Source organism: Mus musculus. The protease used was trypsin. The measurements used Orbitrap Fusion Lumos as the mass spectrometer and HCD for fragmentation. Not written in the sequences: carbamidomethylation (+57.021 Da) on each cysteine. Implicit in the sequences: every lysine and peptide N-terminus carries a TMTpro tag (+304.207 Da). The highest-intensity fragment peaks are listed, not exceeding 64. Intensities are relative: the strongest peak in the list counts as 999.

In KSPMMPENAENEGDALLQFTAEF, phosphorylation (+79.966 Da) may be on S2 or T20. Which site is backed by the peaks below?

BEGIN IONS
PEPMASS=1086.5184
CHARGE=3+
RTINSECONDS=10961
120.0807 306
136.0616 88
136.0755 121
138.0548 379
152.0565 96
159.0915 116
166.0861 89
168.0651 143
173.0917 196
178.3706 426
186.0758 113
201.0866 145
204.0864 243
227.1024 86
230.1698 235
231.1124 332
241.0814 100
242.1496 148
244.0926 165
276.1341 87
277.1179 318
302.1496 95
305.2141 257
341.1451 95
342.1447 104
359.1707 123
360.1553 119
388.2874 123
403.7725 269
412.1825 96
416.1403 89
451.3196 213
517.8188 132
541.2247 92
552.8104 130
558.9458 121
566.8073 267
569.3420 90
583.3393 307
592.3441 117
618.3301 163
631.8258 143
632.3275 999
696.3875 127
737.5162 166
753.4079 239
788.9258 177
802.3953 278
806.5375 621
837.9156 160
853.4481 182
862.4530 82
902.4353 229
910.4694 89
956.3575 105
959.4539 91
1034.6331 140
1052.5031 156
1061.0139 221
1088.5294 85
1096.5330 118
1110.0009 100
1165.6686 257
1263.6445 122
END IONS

With the modification at S2, the peptide reads KS[Phospho]PMMPENAENEGDALLQFTAEF. Placement on S2 fits b4 2+ at 566.8073, b5 2+ at 632.3275 and b8 2+ at 802.3953; placement on T20 does not.

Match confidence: 99%
Assignments: 120.0807 [Imm-F], 166.0861 [y1], 173.0917 [int TA], 201.0866 [int AE], 227.1024 [int PE], 242.1496 [int LQ], 244.0926 [int EN], 276.1341 [int QF], 277.1179 [y2-H2O], 305.2141 [intact tag], 341.1451 [int PEN], 403.7725 [b2-H3PO4 2+], 412.1825 [int PENA], 416.1403 [int NEGD], 517.8188 [b4-H3PO4 2+], 541.2247 [int PENAE], 566.8073 [b4 2+], 583.3393 [b5-H3PO4 2+], 632.3275 [b5 2+], 696.3875 [b7-H3PO4 2+], 737.5162 [b1], 753.4079 [b8-H3PO4 2+], 788.9258 [b9-H3PO4 2+], 802.3953 [b8 2+], 806.5375 [b2-H3PO4], 837.9156 [b9 2+], 853.4481 [b10-H3PO4 2+], 902.4353 [b10 2+], 910.4694 [b11-H3PO4 2+], 959.4539 [b11 2+], 1034.6331 [b4-H3PO4], 1061.0139 [b14-H3PO4 2+], 1096.5330 [b15-H3PO4 2+], 1110.0009 [b14 2+], 1165.6686 [b5-H3PO4], 1263.6445 [b5]